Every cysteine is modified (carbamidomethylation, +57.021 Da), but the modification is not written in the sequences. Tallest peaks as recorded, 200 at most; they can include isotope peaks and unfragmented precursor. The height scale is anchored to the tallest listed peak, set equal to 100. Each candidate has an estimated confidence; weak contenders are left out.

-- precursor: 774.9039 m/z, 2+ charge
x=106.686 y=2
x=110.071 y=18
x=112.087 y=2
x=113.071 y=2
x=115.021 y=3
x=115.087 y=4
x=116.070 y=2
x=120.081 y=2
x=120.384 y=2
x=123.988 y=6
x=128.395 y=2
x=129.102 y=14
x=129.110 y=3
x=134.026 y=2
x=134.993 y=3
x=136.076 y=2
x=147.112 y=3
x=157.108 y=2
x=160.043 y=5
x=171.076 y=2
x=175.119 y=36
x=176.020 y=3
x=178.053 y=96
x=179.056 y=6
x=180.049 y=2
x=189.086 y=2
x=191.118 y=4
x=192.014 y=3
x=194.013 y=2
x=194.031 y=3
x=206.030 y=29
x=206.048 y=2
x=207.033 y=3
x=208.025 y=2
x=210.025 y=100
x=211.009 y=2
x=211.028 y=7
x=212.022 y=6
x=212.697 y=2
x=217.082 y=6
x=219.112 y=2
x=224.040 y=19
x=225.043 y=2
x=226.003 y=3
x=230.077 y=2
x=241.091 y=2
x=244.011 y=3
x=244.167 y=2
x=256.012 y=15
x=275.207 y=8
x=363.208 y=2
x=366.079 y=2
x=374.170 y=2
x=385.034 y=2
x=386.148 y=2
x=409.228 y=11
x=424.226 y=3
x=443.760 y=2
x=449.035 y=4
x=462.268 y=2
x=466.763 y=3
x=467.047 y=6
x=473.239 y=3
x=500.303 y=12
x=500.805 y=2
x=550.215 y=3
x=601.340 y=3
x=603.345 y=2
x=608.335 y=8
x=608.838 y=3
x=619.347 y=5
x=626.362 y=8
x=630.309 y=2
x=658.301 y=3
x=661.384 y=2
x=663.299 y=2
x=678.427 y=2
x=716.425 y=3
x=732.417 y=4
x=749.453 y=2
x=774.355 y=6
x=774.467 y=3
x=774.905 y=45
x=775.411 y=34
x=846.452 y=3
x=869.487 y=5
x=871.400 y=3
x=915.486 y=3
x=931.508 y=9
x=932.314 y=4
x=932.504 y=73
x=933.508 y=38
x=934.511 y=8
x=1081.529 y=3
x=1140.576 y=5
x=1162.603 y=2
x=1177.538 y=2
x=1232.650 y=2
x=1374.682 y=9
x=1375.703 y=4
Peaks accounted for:
175.119	y1
409.228	y3
749.453	y6
443.760	y7(2+)
500.303	y8(2+)
608.335	y10(2+)
219.112	b2
550.215	b5
663.299	b6
871.400	b8
1140.576	b10
1374.682	b12
157.108	y1-18
661.384	y5-17
732.417	y6-17
869.487	y7-17
191.118	a2
774.905	prec(2+)
110.071	immonium H
112.087	immonium R-17
120.081	immonium F
500.805	y8(2+) iso1
608.838	y10(2+) iso1
775.411	prec(2+) iso1
Possible sequences:
1) AFDTDIHALRPHR [confident, 99%]
Share of listed intensity explained: 27%; Bond coverage: 8 of 12; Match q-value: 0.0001; Protein: Histidine ammonia-lyase (HAL, P42357)

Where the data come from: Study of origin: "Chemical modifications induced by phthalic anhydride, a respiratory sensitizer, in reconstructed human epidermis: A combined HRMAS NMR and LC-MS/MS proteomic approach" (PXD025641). Source species: Homo sapiens. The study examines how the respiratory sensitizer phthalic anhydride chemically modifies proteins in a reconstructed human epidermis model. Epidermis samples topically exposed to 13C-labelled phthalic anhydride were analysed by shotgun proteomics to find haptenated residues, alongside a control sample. Experimental condition: material: reconstructed human epidermis; treatment: phthalic anhydride (13C). Proteins were cut into peptides with trypsin. Acquired on Q Exactive HF.